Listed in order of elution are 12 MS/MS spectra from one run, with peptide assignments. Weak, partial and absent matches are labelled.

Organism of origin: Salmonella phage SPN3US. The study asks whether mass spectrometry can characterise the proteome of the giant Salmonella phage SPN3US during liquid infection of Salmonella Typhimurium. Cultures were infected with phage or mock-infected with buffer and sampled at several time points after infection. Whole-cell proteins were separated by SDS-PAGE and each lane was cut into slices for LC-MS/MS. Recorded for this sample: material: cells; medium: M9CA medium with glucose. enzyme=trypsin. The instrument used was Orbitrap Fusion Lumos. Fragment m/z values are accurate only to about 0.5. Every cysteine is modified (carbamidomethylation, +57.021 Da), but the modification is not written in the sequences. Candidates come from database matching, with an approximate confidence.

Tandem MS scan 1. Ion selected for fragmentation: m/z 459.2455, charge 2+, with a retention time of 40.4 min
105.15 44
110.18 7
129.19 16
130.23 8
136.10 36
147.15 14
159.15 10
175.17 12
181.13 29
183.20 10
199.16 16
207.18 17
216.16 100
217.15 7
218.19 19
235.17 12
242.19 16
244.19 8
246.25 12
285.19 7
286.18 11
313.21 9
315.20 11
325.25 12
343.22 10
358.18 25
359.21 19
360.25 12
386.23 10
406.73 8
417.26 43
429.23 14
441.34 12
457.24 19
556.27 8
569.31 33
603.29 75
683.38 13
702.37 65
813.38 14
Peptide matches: {"SQVWGNVK": 0.99}
Precursor error: -0.2 ppm
Ion assignments: y1 at 147.15, y2 at 246.25, y3 at 360.25, y4 at 417.26, y5 at 603.29, y6 at 702.37, b2 at 216.16, b3 at 315.20, y1-H2O at 129.19, y3-NH3 at 343.22, b2-NH3 at 199.16, Imm-W at 159.15

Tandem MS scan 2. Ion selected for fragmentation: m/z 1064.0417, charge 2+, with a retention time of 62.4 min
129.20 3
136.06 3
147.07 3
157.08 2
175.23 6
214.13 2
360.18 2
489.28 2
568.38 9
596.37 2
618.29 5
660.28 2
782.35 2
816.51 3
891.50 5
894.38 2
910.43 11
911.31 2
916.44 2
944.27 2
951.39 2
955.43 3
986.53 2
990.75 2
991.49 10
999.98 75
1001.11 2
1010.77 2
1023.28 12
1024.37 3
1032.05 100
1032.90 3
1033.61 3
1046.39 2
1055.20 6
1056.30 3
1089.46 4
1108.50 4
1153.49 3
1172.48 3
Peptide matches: {"RGVLAVM(ox)PDM(ox)DKFPYTVR": 0.90}
Precursor error: +1.7 ppm
Ion assignments: y1 at 175.23, y6 at 782.35, y7 at 910.43, y9 at 1172.48, b2 at 214.13, b6 at 596.37, b9 at 955.43, y1-H2O at 157.08, y5-NH3 at 618.29, a1 at 129.20, a6 at 568.38, precursor-H2O 2+ at 1055.20, Imm-Y at 136.06, y7 13C at 911.31

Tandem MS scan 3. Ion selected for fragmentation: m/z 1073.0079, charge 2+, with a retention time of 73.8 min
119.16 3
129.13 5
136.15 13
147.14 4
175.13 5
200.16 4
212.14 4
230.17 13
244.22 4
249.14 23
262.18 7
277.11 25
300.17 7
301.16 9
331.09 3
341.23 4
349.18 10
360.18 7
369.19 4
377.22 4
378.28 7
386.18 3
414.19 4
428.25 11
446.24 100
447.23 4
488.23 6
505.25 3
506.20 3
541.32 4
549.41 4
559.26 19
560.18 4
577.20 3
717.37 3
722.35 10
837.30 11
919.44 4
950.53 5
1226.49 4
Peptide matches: {"YLTQAGEGVM(ox)ELDYLPSDK": 0.99}
Precursor error: +1.3 ppm
Ion assignments: y1 at 147.14, y2 at 262.18, y3 at 349.18, y4 at 446.24, y6 at 722.35, y7 at 837.30, y8 at 950.53, y10 at 1226.49, b2 at 277.11, b3 at 378.28, b5 at 577.20, b9 at 919.44, y1-H2O at 129.13, y2-H2O at 244.22, y3-H2O at 331.09, y4-H2O at 428.25, y5-H2O at 541.32, b3-H2O at 360.18, b4-H2O at 488.23, a2 at 249.14, a5 at 549.41, y5 or b5-H2O at 559.26, y4 13C at 447.23

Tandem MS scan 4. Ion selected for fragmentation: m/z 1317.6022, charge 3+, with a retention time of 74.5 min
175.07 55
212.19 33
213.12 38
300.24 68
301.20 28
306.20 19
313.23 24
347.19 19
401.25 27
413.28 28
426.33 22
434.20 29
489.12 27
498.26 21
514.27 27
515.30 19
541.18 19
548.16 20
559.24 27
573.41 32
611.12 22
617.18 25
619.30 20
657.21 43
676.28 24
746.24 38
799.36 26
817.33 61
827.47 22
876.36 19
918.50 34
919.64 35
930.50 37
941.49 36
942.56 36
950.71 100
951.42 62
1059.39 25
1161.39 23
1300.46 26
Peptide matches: {"LWLTPSQQTDGINPDVNATPGGYNSVSDEQM(ox)ANQMR": 0.90}
Precursor error: +0.0 ppm | Species: Salmonella phage
Ion assignments: y1 at 175.07, y2 at 306.20, y3 at 434.20, y4 at 548.16, y5 at 619.30, y17 2+ at 950.71, b2 at 300.24, b3 at 413.28, b4 at 514.27, y7-H2O at 876.36

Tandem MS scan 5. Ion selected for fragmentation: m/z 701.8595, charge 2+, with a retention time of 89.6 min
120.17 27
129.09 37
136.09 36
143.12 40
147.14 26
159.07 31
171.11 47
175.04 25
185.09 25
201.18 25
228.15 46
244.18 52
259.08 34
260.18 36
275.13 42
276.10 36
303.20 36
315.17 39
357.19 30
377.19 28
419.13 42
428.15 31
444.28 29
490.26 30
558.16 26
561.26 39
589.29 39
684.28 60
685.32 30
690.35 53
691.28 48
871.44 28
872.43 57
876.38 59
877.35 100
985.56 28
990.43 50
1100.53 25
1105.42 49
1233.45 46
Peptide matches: {"VAGADLWEALMAR": 0.99}
Precursor error: -2.2 ppm
Ion assignments: y1 at 175.04, y3 at 377.19, y4 at 490.26, y5 at 561.26, y6 at 690.35, y7 at 876.38, b2 at 171.11, b3 at 228.15, a2 at 143.12, Imm-W at 159.07

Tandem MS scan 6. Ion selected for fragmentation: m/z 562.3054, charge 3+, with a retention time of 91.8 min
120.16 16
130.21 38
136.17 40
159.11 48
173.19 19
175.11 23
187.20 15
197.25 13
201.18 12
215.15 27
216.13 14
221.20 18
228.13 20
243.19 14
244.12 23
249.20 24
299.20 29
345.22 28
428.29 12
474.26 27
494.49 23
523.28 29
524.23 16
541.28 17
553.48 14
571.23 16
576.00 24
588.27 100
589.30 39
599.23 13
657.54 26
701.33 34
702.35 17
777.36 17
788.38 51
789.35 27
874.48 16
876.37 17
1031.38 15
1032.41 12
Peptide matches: {"ELLNALGWSINEAVR": 0.99}
Precursor error: -0.0 ppm | Species: Salmonella phage
Ion assignments: y1 at 175.11, y3 at 345.22, y3 2+ at 173.19, y4 at 474.26, y5 at 588.27, y6 at 701.33, y7 at 788.38, y9 at 1031.38, b2 at 243.19, b5 at 541.28, y5-NH3 at 571.23, b5-H2O at 523.28, a2 at 215.15, Imm-W at 159.11, y5 13C at 589.30, y6 13C at 702.35, y7 13C at 789.35, y9 13C at 1032.41

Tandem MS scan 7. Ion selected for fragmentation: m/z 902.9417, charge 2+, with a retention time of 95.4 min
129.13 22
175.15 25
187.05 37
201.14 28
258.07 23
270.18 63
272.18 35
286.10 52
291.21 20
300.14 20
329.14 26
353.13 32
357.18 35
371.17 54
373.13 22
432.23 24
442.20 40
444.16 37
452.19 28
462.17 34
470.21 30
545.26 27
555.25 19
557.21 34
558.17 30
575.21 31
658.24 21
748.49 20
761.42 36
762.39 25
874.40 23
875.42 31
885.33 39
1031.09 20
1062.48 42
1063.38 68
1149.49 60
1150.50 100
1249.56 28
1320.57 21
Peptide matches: {"GEVAEAVSGMLSELQER": 0.99}
Precursor error: +0.9 ppm
Ion assignments: y1 at 175.15, y3 at 432.23, y4 at 545.26, y6 at 761.42, y7 at 874.40, y9 at 1062.48, y10 at 1149.49, y10 2+ at 575.21, b2 at 187.05, b3 at 286.10, b4 at 357.18, b6 at 557.21, a3 at 258.07, a4 at 329.14

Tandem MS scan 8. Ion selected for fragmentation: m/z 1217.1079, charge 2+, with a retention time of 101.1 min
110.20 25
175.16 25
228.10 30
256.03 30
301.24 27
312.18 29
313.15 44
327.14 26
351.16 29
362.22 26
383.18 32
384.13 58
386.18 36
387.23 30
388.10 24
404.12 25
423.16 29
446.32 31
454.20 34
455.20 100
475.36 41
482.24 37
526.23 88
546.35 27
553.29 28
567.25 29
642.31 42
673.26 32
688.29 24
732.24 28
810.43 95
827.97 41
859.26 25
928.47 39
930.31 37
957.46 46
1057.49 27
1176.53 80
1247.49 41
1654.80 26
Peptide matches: {"AVFDCWPGPVTFVFPAPATTPR": 0.60}
Ion assignments: y1 at 175.16, y6 at 642.31, y8 at 810.43, y9 at 957.46, y16 at 1654.80, y16 2+ at 827.97, b7-NH3 at 859.26

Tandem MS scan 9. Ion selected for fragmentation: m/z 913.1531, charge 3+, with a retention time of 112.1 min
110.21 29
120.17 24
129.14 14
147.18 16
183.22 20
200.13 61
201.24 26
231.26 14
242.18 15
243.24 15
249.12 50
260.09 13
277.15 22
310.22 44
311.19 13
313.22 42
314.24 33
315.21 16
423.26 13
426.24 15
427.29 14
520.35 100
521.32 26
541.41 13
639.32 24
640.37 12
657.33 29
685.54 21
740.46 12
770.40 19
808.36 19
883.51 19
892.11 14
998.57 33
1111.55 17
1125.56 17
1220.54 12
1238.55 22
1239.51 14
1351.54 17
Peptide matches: {"EFFDLRPYGLIQM(ox)LDLLHPIYK": 0.99}
Precursor error: +0.9 ppm
Ion assignments: y1 at 147.18, y2 at 310.22, y3 at 423.26, y4 at 520.35, y5 at 657.33, y6 at 770.40, y7 at 883.51, y8 at 998.57, y9 at 1111.55, b2 at 277.15, b6 at 808.36, b9 at 1125.56, b10 at 1238.55, b11 at 1351.54, b12 2+ at 740.46, y1-H2O at 129.14, y5-H2O at 639.32, b10-H2O at 1220.54, a2 at 249.12, Imm-H at 110.21, Imm-F at 120.17, y4 13C at 521.32, y5-H2O 13C at 640.37, b10 13C at 1239.51

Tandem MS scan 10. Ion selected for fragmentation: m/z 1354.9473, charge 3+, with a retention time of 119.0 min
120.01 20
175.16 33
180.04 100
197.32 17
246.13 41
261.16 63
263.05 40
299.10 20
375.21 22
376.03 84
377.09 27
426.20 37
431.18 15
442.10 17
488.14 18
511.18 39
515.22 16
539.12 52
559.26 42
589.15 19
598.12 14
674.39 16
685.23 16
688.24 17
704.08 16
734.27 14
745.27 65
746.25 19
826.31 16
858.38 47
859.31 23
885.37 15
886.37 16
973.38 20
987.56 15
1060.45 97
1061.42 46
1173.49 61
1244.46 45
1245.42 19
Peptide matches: {"IM(ox)DYYDTSLETAIDHDNCLEFQQALSDIGEALEAR": 0.90}
Precursor error: +1.3 ppm
Ion assignments: y1 at 175.16, y2 at 246.13, y3 at 375.21, y4 at 488.14, y5 at 559.26, y6 at 688.24, y7 at 745.27, y8 at 858.38, y9 at 973.38, y10 at 1060.45, y11 at 1173.49, y12 at 1244.46, b2 at 261.16, b3 at 376.03, b4 at 539.12, a4 at 511.18, Imm-F at 120.01, b3 13C at 377.09, y7 13C at 746.25, y8 13C at 859.31, y10 13C at 1061.42, y12 13C at 1245.42

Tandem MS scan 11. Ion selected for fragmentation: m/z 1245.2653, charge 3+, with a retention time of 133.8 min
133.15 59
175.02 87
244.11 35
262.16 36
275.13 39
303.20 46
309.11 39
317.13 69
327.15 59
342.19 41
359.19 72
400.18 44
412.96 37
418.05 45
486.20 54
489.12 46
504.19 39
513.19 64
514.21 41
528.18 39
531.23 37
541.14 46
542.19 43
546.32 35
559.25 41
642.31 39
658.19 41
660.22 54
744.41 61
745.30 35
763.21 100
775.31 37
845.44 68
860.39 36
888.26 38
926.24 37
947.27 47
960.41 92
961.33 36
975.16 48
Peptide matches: {"GVCTLEDLADQGIDDLADIEGLTDEKAGELIM(ox)AAR": 0.90}
Precursor error: +0.8 ppm
Ion assignments: y1 at 175.02, y3 at 317.13, y9 at 947.27, b4 at 418.05, b5 at 531.23, b6 at 660.22, b7 at 775.31, b8 at 888.26, y5-H2O at 559.25, b5-H2O at 513.19

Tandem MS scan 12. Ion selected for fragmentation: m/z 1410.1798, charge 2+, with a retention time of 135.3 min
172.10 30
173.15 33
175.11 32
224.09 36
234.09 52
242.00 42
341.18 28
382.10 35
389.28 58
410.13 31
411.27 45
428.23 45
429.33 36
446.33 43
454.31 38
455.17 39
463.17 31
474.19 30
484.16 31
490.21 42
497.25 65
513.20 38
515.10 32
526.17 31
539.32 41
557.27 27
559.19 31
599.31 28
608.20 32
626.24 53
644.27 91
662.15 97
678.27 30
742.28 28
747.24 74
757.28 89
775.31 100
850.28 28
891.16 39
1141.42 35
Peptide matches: {"SEGPGSFIPAFLDALYHLDVEAANATN": 0.60}
Ion assignments: y2 at 234.09, y5 at 490.21, b5 at 428.23, b6 at 515.10, b7 at 662.15, b8 at 775.31, y14-H2O 2+ at 742.28, b5-H2O at 410.13, b6-H2O at 497.25, b7-H2O at 644.27, b8-H2O at 757.28